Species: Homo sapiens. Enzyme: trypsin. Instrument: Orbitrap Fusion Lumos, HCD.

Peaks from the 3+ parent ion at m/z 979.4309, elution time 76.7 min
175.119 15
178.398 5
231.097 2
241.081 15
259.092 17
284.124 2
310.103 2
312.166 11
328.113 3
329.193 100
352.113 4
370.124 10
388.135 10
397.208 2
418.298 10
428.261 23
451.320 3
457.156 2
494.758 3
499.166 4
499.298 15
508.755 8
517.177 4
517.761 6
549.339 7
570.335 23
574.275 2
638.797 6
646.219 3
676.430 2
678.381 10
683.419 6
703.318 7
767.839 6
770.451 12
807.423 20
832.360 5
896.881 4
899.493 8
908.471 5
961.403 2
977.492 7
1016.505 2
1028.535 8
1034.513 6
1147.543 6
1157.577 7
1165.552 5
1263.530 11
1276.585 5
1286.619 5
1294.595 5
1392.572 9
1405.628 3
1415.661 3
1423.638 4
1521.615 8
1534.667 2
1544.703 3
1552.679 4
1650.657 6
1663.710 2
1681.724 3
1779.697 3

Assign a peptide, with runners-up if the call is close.
- (tmtpro)-IMEETS(ph)GMEEEEEEESIAAVPGR [98%]

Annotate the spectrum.
175.119 (y1); 231.097 (int. ET); 241.081 (int. EE-H2O); 259.092 (int. EE); 312.166 (y3-NH3); 329.193 (y3); 370.124 (int. EEE-H2O); 388.135 (int. EEE); 418.298 (b1); 428.261 (y4); 499.298 (y5); 517.177 (int. EEEE); 549.339 (b2); 570.335 (y6); 678.381 (b3); 683.419 (y7); 770.451 (y8); 807.423 (b4); 899.493 (y9); 908.471 (b5); 977.492 (b6-H3PO4); 1028.535 (y10); 1034.513 (b7-H3PO4); 1157.577 (y11); 1165.552 (b8-H3PO4); 1263.530 (b8); 1286.619 (y12); 1294.595 (b9-H3PO4); 1392.572 (b9); 1415.661 (y13); 1423.638 (b10-H3PO4); 1521.615 (b10); 1544.703 (y14); 1552.679 (b11-H3PO4); 1650.657 (b11); 1681.724 (b12-H3PO4); 1779.697 (b12)

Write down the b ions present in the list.
b1, b2, b3, b4, b5, b8, b9, b10, b11 and b12.

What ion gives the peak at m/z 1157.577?
The peak at m/z 1157.577 is assigned to y11, which represents the last 11 residues (EEESIAAVPGR), charge 1+.

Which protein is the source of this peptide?
Bromodomain adjacent to zinc finger domain protein 2A (BAZ2A, Q9UIF9), residues 1046 to 1068.

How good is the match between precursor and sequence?
A theoretical m/z of 979.4298 puts the error at +1.1 ppm.